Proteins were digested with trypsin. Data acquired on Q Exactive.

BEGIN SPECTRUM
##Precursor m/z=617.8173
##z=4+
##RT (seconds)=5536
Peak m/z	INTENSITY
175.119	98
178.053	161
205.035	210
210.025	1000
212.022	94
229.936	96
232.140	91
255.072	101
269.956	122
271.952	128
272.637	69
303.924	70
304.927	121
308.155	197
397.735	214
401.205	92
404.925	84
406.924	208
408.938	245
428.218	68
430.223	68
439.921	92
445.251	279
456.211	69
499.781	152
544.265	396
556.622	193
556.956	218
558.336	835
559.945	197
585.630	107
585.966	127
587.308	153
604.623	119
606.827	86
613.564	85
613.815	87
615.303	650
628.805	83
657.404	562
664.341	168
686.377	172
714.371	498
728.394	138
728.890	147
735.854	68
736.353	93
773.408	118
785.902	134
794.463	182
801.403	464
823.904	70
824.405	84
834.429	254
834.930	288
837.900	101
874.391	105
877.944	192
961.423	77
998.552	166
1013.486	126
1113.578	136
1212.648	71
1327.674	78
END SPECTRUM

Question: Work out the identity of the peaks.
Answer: y1 +R 175.119; y2 +G 232.140; y4 +NV 445.251; y5 +I 558.336; y6 +V 657.404; y7 +H 794.463; y7++ 397.735; y9 +GF 998.552; y9++ 499.781; y10 +D 1113.578; y11 +V 1212.648; y11++ 606.827; y12 +D 1327.674; y12++ 664.341; y13++ +K 728.394; y14++ +D 785.902; y15++ +P 834.429; y15+++ 556.622; y16++ +S 877.944; y16+++ 585.630; b3 +RIC[Carbamidomethyl] 430.223; b4 +N 544.265; b4++ 272.637; b5 +A 615.303; b5++ 308.155; b6 +V 714.371; b7 +S 801.403; b7++ 401.205; b9 +PD 1013.486; b11++ +KD 628.805; b13++ +VD 735.854; b15++ +GF 837.900; b16+++ +H 604.623; a5 587.308; a6 686.377; a7 773.408; parent-NH3++++ 613.564; internal-PDKD 456.211; y15+++ isotope 556.956; y16+++ isotope 585.966; parent-NH3++++ isotope 613.815; y13++ isotope 728.890; b13++ isotope 736.353; y15++ isotope 834.930

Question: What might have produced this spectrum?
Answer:
  RIC[Carbamidomethyl]NAVSPDKDVDGFHVINVGR | 99%

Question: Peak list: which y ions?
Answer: y1, y2, y4, y5, y6, y7, y9, y10, y11, y12, y13, y14, y15 and y16.